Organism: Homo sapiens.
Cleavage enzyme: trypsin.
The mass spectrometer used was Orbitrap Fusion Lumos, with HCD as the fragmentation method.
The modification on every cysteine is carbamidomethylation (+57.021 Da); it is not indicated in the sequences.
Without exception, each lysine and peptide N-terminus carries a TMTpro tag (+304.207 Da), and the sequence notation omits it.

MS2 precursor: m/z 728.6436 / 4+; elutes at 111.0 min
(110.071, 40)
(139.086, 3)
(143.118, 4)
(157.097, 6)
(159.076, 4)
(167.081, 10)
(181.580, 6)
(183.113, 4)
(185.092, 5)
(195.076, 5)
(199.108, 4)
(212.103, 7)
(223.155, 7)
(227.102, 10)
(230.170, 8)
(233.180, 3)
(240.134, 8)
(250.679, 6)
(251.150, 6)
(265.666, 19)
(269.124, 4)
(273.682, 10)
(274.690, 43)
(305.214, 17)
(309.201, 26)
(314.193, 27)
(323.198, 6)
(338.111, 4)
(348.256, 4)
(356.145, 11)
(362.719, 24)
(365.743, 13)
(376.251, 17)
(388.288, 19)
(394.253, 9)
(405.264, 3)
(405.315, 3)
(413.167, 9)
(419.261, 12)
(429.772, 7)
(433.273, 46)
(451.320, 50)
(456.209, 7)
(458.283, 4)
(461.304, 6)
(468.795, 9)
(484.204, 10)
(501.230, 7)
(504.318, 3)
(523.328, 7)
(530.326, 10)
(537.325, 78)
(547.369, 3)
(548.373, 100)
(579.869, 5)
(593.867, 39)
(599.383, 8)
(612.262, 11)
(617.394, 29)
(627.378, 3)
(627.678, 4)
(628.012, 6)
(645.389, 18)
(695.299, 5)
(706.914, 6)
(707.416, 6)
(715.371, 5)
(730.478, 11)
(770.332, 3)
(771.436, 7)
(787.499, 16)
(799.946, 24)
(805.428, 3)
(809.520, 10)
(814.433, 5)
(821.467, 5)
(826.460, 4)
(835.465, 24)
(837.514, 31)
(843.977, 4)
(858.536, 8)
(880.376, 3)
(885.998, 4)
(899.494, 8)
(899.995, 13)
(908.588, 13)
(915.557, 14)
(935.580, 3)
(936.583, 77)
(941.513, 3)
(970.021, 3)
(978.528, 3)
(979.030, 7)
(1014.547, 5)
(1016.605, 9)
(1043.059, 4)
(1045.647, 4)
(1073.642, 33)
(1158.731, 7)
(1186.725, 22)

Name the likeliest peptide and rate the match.
AGPPPLVHIPEEGAQTGAGLS[Phospho]PK
Estimated probability: 99%

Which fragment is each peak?
548.373 = y(2); 537.325 = b(8)^2; 936.583 = b(7); 451.320 = y(1); 433.273 = b(2); 274.690 = y(2)^2; 110.071 = imm. H; 593.867 = b(9)^2; 1073.642 = b(8); 837.514 = b(6); 617.394 = y(3)-H3PO4; 309.201 = y(3)-H3PO4^2; 835.465 = b(14)^2; 799.946 = b(13)^2; 1186.725 = b(9); 376.251 = b(1); 305.214 = intact tag; 787.499 = y(5)-H3PO4; 915.557 = y(7)-H3PO4; 899.995 = b(15)^2+i; 908.588 = a(7); 365.743 = y(4)-H3PO4^2; 612.262 = internal PEEGAQ; 356.145 = internal PEE; 730.478 = y(4)-H3PO4; 227.102 = internal PE; 530.326 = b(3); 484.204 = internal PEEGA; 809.520 = a(6); 413.167 = internal PEEG; 394.253 = y(5)-H3PO4^2; 1016.605 = y(8)-H3PO4; 899.494 = b(15)^2; 599.383 = a(4); 858.536 = y(6)-H3PO4; 771.436 = b(12)^2; 429.772 = y(6)-H3PO4^2; 1158.731 = a(9); 223.155 = internal HI-CO; 251.150 = internal HI; 707.416 = b(11)^2+i; 706.914 = b(11)^2; 715.371 = y(3); 814.433 = y(14)-H3PO4^2; 199.108 = internal PE-CO; 1045.647 = a(8); 826.460 = b(14)-H2O^2; 458.283 = y(7)-H3PO4^2; 159.076 = internal TG; 348.256 = a(1); 338.111 = internal GLS[Phospho]; 941.513 = b(16)-NH3^2; 627.378 = b(4); 970.021 = b(17)-NH3^2; 504.318 = internal PPPLV; 978.528 = b(17)^2

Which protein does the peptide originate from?
Phospholipid phosphatase-related protein type 3 (PLPPR3, Q6T4P5), residues 488 to 510.

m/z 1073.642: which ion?
The m/z 1073.642 peak is b(8), meaning the first 8 residues (AGPPPLVH), charge 1+.

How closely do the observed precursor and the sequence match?
The m/z calculates to 728.6448, so the error is -1.7 ppm.